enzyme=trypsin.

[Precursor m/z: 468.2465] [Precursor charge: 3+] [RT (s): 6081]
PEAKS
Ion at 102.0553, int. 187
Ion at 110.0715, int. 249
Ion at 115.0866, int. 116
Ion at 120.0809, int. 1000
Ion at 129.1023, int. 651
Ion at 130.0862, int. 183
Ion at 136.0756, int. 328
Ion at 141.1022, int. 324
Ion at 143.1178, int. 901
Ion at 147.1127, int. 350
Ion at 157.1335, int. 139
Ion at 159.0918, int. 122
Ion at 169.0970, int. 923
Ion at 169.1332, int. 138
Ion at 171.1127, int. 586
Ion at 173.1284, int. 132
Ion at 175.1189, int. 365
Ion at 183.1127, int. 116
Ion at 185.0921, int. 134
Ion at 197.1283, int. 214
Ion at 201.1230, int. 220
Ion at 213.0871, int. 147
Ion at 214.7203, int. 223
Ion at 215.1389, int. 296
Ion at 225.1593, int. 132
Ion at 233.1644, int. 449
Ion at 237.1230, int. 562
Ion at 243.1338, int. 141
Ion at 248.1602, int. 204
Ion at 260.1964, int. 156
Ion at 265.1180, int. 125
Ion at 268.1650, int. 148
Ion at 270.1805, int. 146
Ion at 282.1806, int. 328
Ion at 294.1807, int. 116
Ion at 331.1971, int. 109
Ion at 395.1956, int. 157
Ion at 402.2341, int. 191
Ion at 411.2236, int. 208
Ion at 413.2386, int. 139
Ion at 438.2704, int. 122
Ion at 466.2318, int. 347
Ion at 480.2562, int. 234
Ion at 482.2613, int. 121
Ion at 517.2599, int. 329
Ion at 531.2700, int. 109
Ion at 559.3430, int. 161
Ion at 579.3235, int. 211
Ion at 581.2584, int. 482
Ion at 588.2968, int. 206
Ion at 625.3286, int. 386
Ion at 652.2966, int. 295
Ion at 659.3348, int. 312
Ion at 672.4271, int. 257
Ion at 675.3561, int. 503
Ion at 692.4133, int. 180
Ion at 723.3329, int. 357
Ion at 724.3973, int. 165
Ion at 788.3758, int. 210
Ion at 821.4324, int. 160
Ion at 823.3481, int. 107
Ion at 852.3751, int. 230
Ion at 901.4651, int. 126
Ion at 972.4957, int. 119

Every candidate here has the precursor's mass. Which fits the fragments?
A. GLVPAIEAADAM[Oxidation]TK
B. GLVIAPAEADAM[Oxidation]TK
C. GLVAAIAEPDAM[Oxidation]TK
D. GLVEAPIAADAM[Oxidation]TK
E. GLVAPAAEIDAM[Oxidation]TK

A, that is, GLVPAIEAADAM[Oxidation]TK. The b and y ions that match come to 11 for A, 9 for B, 7 for C, 9 for D and 8 for E.

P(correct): 99%
Marked peaks: 102.0553 -> imm(E), 129.1023 -> y1-H2O, 130.0862 -> y1-NH3, 143.1178 -> a2, 147.1127 -> y1, 171.1127 -> b2, 248.1602 -> y2, 268.1650 -> internal-VPA, 270.1805 -> b3, 282.1806 -> internal-PAI, 331.1971 -> y3-CH4SO, 395.1956 -> y3, 402.2341 -> y4-CH4SO, 411.2236 -> internal-PAIE, 438.2704 -> b5, 466.2318 -> y4, 482.2613 -> internal-PAIEA, 517.2599 -> y5-CH4SO, 581.2584 -> y5, 588.2968 -> y6-CH4SO, 652.2966 -> y6, 659.3348 -> y7-CH4SO, 723.3329 -> y7, 788.3758 -> y8-CH4SO, 852.3751 -> y8, 901.4651 -> y9-CH4SO, 972.4957 -> y10-CH4SO